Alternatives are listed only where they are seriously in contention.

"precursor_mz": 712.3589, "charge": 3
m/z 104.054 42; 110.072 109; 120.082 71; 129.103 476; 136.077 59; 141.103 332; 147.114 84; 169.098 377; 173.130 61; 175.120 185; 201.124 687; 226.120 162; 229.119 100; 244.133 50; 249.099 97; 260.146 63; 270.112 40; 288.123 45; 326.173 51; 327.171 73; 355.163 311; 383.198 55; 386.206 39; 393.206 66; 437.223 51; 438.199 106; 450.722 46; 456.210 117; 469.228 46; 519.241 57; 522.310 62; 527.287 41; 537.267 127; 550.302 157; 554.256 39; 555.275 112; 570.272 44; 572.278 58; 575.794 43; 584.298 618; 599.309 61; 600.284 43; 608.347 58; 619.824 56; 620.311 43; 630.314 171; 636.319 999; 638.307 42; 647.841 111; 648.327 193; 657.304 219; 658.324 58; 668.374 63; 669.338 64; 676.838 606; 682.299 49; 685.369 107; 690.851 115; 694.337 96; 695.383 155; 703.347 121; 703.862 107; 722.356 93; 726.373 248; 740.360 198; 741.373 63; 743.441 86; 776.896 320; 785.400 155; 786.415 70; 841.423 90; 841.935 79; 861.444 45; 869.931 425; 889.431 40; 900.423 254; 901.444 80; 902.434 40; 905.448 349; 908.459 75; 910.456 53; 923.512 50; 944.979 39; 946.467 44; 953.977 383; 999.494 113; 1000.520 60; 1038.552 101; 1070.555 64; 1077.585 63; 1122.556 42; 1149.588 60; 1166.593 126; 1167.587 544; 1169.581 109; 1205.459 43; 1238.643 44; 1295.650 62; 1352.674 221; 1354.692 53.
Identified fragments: y1 = 175.120; y3 = 469.228; y4 = 570.272; y5 = 657.304; y6 = 785.400; y6 2+ = 393.206; y7 = 900.423; y7 2+ = 450.722; y8 = 999.494; y10 = 1167.587; y10 2+ = 584.298; y11 2+ = 619.824; y12 = 1295.650; y12 2+ = 648.327; y13 = 1352.674; y13 2+ = 676.838; y14 2+ = 726.373; y15 2+ = 776.896; y16 2+ = 841.423; y17 2+ = 869.931; y18 2+ = 905.448; y19 2+ = 953.977; y19 3+ = 636.319; b2 = 229.119; b3 = 326.173; y10-H2O = 1149.588; y19-H2O 2+ = 944.979; a2 = 201.124; int. PA-CO = 141.103; int. PA = 169.098; int. PAG = 226.120; int. DK = 244.133; int. GET-H2O = 270.112; int. GET = 288.123; int. PAGE = 355.163; int. PAVD = 383.198; int. PAGET = 456.210; immonium M = 104.054; immonium Y = 136.077
Possible sequences: {"DIPAGETVGGAPAVDKSTYMR": "secure, 99%"}
Formula: C91H147N25O32S
Precursor error: +8.6 ppm
Intensity explained: 63%
Backbone bonds with an ion: 17 of 20
Protein: UDP-3-O-acylglucosamine N-acyltransferase (lpxD, Q729I2)
Location: 291-311

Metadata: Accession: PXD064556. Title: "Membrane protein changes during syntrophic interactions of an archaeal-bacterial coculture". The study's record names Nitratidesulfovibrio vulgaris str. Hildenborough and Methanococcus maripaludis S2. The proteins underwent trypsin digestion. Setup: Orbitrap Exploris 480, HCD.